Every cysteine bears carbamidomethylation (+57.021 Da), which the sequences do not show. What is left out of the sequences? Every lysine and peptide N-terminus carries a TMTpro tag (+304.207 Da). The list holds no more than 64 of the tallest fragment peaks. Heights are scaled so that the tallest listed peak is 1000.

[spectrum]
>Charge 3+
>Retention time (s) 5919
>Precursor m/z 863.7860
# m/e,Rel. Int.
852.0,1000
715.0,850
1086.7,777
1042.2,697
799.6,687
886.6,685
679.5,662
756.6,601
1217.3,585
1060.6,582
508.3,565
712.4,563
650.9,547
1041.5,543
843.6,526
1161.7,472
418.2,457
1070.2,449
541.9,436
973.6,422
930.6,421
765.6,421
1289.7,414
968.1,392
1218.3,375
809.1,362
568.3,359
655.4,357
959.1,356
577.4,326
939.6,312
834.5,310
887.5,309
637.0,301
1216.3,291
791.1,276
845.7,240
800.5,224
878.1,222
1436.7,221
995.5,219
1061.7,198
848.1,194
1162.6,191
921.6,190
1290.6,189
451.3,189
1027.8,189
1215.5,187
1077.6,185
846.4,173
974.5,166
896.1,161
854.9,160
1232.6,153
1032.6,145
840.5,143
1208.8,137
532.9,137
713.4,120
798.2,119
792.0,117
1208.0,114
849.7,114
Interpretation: LPQQSHSAFGATSSSSGFGK
Confidence: very high
Modifications: only the fixed ones
Calculated mass: 2588.3480 Da
Share of listed intensity explained: 63%
Cleavages seen: 15 of 19
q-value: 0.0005
Source protein: ATP-dependent RNA helicase DDX42 (DDX42, Q86XP3)
Residues: 31-50
Observed mass: 2588.336 Da
Assigned peaks: 715.0 b11++, 1086.7 y19++, 799.6 y5, 886.6 y6, 679.5 b10++, 1060.6 y8, 508.3 y2, 712.4 y4, 650.9 b9++, 1041.5 b18++, 1161.7 y9, 418.2 b1, 1070.2 b19++, 541.9 b7++, 973.6 y7, 765.6 b12++, 1289.7 y11, 968.1 b17++, 809.1 b13++, 655.4 y3, 577.4 b8++, 939.6 b16++, 887.5 y6 iso1, 800.5 y5 iso1, 1436.7 y12, 995.5 b6, 1061.7 y8 iso1, 1162.6 y9 iso1, 1290.6 y11 iso1, 451.3 y1, 1077.6 y19-H2O++, 974.5 y7 iso1, 896.1 b15++, 1232.6 y10, 1032.6 b18-H2O++, 840.5 b5-H2O, 713.4 y4 iso1, 798.2 y14++

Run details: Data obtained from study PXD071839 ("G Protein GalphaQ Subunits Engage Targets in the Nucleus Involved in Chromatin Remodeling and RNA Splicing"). Species of origin: Homo sapiens. Sample details: strain: HEK293A; material: cells; extract: streptavidin pulldown of biotinylated proteins; multiplexed conditions: Galphaq(Q209L)-TurboID, Galphaq(wild type)-TurboID, TurboID-CaaX control. Enzymatic digestion was performed using trypsin. For these measurements the instrument was Orbitrap Fusion and fragmentation was done by CID. Expect fragment mass errors of up to 0.5 m/z.